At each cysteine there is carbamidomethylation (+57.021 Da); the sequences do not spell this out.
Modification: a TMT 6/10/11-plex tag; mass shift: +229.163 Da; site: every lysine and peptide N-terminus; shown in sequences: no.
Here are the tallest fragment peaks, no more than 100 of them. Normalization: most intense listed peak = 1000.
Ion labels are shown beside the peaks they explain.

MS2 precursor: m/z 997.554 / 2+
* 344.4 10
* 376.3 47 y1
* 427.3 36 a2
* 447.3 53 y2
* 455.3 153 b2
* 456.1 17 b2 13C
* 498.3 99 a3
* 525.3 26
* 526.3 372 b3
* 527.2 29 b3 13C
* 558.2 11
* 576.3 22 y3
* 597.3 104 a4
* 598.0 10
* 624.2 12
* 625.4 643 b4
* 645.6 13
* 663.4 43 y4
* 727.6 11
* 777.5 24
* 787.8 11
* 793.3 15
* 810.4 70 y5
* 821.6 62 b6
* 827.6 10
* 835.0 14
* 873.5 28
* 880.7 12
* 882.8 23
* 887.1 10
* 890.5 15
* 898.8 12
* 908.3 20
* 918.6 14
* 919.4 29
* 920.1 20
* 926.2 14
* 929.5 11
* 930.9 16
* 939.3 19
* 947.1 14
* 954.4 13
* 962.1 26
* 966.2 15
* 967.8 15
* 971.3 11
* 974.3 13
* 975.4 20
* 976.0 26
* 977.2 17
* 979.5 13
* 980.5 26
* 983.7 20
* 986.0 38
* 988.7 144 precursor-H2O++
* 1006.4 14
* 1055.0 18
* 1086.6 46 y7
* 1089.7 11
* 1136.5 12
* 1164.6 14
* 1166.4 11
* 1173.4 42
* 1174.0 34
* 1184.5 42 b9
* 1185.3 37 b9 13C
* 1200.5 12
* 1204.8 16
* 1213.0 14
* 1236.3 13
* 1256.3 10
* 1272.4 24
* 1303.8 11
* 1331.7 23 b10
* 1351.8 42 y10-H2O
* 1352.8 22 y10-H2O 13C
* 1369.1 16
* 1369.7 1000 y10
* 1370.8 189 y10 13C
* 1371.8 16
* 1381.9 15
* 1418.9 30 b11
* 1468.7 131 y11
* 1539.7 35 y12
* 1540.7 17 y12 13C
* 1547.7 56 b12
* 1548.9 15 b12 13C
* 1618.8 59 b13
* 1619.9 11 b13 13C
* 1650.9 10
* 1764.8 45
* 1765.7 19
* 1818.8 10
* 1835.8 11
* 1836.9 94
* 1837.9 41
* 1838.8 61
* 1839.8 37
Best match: PQAVPVSFEFSEAK
Conf.: 99%
Molecular formula: C87[13C]8H146N18[15N]2O26 | Explained intensity: 74% | Bond coverage: 10 of 13 | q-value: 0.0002 | Protein: Microtubule-associated protein 1B (Map1b, P14873) | Position in protein: 1351-1364 | Taxon: Mus musculus | Residues the ladder does not order: P1-Q2, P5-V6, F8-E9

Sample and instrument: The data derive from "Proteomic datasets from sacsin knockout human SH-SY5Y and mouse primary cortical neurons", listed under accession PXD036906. The origin of the sample is Mus musculus. Cleaved with trypsin. Peptides were fragmented with CID. Fragments were measured at unit resolution, so match them within 0.5 m/z.